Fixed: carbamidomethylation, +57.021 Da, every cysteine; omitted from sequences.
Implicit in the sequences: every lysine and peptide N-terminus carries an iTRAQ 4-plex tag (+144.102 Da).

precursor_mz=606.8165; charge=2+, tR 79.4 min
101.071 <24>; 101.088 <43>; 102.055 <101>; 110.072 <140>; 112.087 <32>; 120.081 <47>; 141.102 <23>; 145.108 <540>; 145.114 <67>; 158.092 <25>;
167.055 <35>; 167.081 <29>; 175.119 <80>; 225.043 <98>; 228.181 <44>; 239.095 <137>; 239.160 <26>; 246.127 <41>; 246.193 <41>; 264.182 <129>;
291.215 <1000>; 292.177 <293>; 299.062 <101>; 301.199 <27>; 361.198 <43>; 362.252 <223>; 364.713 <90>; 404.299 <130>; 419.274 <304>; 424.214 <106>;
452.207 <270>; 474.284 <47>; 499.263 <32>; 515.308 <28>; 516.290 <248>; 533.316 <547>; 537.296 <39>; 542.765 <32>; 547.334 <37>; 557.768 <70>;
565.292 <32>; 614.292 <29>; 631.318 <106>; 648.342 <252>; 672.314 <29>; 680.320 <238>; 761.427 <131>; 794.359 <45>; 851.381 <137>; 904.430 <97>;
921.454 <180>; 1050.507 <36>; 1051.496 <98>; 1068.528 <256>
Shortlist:
1) FCLDNGAK: 99%
Modified residues: only the fixed ones
Molecular formula: C47[13C]6H85N13[15N]2O15S
Calculated mass: 1211.6212 Da
Bonds covered: 7 of 7
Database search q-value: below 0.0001
Source protein: Phosphoglycerate kinase 1 (Pgk1, P09411)
Protein positions: 49-56
Protein's organism: Mus musculus
Precursor neutral mass: 1211.618 Da
Residues whose order the peaks leave open: none
Identified fragments: 291.215: y1, 362.252: y2, 419.274: y3, 533.316: y4, 648.342: y5, 761.427: y6, 921.454: y7, 292.177: b1, 452.207: b2, 565.292: b3, 680.320: b4, 794.359: b5, 851.381: b6, 515.308: y4-H2O, 516.290: y4-NH3, 631.318: y5-NH3, 904.430: y7-NH3, 264.182: a1, 424.214: a2, 537.296: a3, 120.081: Imm-F, 145.108: whole tag

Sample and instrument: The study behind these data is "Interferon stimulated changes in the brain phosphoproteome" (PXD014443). The sample derives from Mus musculus. Recorded for this sample: material: primary astrocytes; extract: singly phosphorylated peptides; fraction: 2. Peptides were generated by digestion with trypsin. The instrument used was Q Exactive.